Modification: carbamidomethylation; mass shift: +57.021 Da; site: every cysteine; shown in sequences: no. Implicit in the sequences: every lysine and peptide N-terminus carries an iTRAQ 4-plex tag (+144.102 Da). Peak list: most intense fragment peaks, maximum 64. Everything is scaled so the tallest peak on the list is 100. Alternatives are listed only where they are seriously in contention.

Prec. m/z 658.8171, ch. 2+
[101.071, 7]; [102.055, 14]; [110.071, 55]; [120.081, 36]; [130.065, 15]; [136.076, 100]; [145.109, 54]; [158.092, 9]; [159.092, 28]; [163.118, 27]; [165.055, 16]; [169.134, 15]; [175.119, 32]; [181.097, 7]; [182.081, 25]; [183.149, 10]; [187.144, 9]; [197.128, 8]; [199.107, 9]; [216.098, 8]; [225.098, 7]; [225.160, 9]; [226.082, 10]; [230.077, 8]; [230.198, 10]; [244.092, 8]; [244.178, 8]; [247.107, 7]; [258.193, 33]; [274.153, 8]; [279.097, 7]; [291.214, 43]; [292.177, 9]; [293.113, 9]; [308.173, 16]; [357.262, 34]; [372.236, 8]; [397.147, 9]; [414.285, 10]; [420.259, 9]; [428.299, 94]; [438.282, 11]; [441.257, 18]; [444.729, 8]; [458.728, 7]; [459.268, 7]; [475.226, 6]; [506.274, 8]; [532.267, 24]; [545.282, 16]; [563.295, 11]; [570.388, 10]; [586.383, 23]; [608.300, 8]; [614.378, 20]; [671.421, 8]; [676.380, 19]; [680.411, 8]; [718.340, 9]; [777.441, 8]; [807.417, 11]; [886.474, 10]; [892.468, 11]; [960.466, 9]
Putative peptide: LVAWYDNEY
Assignment confidence: 0.99
Mods: only the fixed ones
Share of listed intensity explained: 42%
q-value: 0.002
From protein: Glyceraldehyde-3-phosphate dehydrogenase, testis-specific (Gapdhs, Q64467)
Protein's organism: Mus musculus
Peptide ends: one end was not made by the enzyme
Ions assigned:
- 136.076: Imm-Y
- 428.299: b3
- 145.109: whole tag
- 357.262: b2
- 258.193: b1
- 159.092: Imm-W
- 182.081: y1
- 586.383: a4
- 614.378: b4
- 102.055: Imm-E
- 892.468: b6
- 230.198: a1
- 293.113: y2-18
- 777.441: b5

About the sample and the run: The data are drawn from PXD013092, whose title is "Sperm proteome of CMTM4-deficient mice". Sample source (organism): Mus musculus. Conditions of this sample: material: sperm; itraq mix: Cmtm4 knockout and wild type. The digestion used trypsin. Spectra from Q Exactive.